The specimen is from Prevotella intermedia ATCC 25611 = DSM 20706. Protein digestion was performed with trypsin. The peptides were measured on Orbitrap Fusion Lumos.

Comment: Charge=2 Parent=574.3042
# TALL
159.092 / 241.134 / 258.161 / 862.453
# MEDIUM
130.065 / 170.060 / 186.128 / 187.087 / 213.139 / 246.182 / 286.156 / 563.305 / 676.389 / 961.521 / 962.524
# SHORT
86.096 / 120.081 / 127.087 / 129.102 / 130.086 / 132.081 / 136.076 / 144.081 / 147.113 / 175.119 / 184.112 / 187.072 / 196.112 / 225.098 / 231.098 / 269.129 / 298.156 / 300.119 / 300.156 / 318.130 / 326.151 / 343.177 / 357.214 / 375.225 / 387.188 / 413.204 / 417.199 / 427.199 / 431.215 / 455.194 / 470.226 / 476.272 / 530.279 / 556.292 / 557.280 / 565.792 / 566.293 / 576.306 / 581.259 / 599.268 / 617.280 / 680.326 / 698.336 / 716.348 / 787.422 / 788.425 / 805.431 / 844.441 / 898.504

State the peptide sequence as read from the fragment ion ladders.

Given a precursor m/z of 574.3042 and a charge of 2+, the neutral mass equals 1146.594 Da.

y fragments, read from the C-terminus, starting with one water and one proton (19.018):
y1 147.113: +128.095 = K
y2 246.182: +99.069 = V
y3 375.225: +129.043 = E
y4 476.272: +101.047 = T
y5 563.305: +87.033 = S
y6 676.389: +113.084 = L/I
y7 805.431: +129.042 = E
y8 862.453: +57.022 = G
y9 961.521: +99.068 = V
From the last y ion to the intact peptide (MH+): 186.08 = W

b ladder from the N-terminus, baseline proton = 1.007:
b2 286.156: +285.149 = a gap, perhaps E + R, or V + W
b3 343.177: +57.021 = G

WVGELSTEVK, calculated mass 1146.592 Da, is the peptide that was matched. Note that the steps do not separate L from I.

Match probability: 99%
What each peak is:
ion	m/z
y1	147.113
y2	246.182
y3	375.225
y4	476.272
y5	563.305
y6	676.389
y7	805.431
y8	862.453
y9	961.521
b2	286.156
b3	343.177
y1-H2O	129.102
y1-NH3	130.086
y3-H2O	357.214
y7-H2O	787.422
y8-H2O	844.441
a2	258.161
p-NH3²⁺	565.792
internal GE	187.072
internal TE	231.098
internal STE-H2O	300.119
internal GEL	300.156
internal STE	318.130
internal GELS	387.188
internal STEV	417.199
internal ELST	431.215
imm L/I	86.096
imm W	159.092
y9 isotope	962.524